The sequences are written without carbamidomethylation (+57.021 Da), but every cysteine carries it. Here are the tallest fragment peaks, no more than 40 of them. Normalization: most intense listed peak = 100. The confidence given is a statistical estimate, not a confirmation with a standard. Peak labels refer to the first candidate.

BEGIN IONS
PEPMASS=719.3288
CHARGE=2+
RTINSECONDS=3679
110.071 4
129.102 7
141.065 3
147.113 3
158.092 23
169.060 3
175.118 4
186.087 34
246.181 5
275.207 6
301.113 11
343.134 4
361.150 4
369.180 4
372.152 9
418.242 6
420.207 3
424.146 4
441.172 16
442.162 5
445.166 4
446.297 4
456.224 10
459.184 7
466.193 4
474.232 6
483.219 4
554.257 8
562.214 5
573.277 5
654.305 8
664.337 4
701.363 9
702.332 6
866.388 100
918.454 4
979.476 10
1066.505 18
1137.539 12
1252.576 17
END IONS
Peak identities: y(1)-H2O+ 129.10, y(1)+ 147.11, a(2)+ 158.09, b(2)-NH3+ 169.06, b(2)+ 186.09, b(3)+ 301.11, b(4)+ 372.15, y(4)+ 420.21, b(5)-H2O+ 441.17, b(5)-NH3+ 442.16, b(5)+ 459.18, b(6)-H2O+ 554.26, internal-PDAYD 562.21, y(6)+ 654.31, y(8)+ 866.39, y(9)+ 979.48, y(10)+ 1066.51, y(11)+ 1137.54, y(12)+ 1252.58
Candidates: {"NADASIPDAYDASK": 0.99}
Modifications: none | Chemical formula: C60H92N16O25 | Monoisotopic mass: 1436.6420 Da | Error: +0.8 ppm | Explained intensity: 74% | Bond coverage: 8 of 13 | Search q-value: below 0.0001 | Order not shown by the fragments: N1-A2, P7-D8, A9-Y10, D11-S13

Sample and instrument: The sample was digested using trypsin. MS instrument: Orbitrap Exploris 480 | fragmentation: HCD.